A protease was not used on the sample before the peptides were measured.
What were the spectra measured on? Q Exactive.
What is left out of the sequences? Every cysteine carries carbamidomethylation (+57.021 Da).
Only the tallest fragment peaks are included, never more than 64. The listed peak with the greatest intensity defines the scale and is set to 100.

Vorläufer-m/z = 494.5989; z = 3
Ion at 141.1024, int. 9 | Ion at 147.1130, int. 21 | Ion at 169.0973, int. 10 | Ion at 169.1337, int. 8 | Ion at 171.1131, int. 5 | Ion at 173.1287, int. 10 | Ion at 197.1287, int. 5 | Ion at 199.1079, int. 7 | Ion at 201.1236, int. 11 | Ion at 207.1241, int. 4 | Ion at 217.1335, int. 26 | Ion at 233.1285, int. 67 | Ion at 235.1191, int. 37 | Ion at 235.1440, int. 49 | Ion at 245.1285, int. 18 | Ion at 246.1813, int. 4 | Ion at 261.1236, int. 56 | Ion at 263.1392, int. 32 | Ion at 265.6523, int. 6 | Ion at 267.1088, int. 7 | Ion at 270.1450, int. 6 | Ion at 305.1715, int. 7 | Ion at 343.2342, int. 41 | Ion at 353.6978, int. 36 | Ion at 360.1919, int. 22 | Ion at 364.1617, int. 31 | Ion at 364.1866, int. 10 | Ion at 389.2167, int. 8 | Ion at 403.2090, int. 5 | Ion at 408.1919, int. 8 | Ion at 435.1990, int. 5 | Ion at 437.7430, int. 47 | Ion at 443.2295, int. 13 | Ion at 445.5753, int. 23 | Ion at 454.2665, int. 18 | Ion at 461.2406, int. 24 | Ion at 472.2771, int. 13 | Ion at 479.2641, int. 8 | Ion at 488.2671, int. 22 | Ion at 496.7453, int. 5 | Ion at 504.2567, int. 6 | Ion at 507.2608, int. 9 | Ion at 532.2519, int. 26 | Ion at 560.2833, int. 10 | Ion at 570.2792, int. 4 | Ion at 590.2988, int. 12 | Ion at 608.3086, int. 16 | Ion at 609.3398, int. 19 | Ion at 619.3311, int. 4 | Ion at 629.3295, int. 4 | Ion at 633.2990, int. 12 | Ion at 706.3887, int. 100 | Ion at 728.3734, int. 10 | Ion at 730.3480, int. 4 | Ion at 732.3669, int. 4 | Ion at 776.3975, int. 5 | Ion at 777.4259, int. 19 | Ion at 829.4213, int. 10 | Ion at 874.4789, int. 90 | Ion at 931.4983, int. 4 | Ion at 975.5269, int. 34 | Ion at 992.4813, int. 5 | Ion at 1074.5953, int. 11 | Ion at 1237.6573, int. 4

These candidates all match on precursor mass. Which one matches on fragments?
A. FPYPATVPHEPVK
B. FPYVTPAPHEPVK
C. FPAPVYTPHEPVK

FPYVTPAPHEPVK (B). Matched b and y ions: 15 for A, 23 for B and 13 for C.

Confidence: secure, 99%
Annotation: [(147.1130, "y1+"), (246.1813, "y2+"), (343.2342, "y3+"), (472.2771, "y4+"), (609.3398, "y5+"), (305.1715, "y5++"), (706.3887, "y6+"), (353.6978, "y6++"), (777.4259, "y7+"), (389.2167, "y7++"), (874.4789, "y8+"), (437.7430, "y8++"), (975.5269, "y9+"), (488.2671, "y9++"), (1074.5953, "y10+"), (1237.6573, "y11+"), (619.3311, "y11++"), (445.5753, "y12+++"), (245.1285, "b2+"), (408.1919, "b3+"), (507.2608, "b4+"), (608.3086, "b5+"), (776.3975, "b7+"), (570.2792, "b10++"), (454.2665, "y4-H2O+"), (479.2641, "y9-H2O++"), (590.2988, "b5-H2O+"), (217.1335, "a2+"), (141.1024, "int(PA-CO)"), (169.0973, "int(PA)"), (169.1337, "int(PV-CO)"), (171.1131, "int(TP-CO)"), (173.1287, "int(VT-CO)"), (197.1287, "int(PV)"), (199.1079, "int(TP)"), (201.1236, "int(VT)"), (207.1241, "int(PH-CO)"), (233.1285, "int(PY-CO)"), (235.1191, "int(PH)"), (235.1440, "int(YV-CO)"), (261.1236, "int(PY)"), (263.1392, "int(YV)"), (267.1088, "int(HE)"), (270.1450, "int(TPA)"), (360.1919, "int(PYV)"), (364.1617, "int(PHE)"), (364.1866, "int(YVT)"), (403.2090, "int(PAPH)"), (435.1990, "int(APHE)"), (461.2406, "int(PYVT)"), (532.2519, "int(PAPHE)"), (560.2833, "int(PHEPV)"), (629.3295, "int(PYVTPA)")]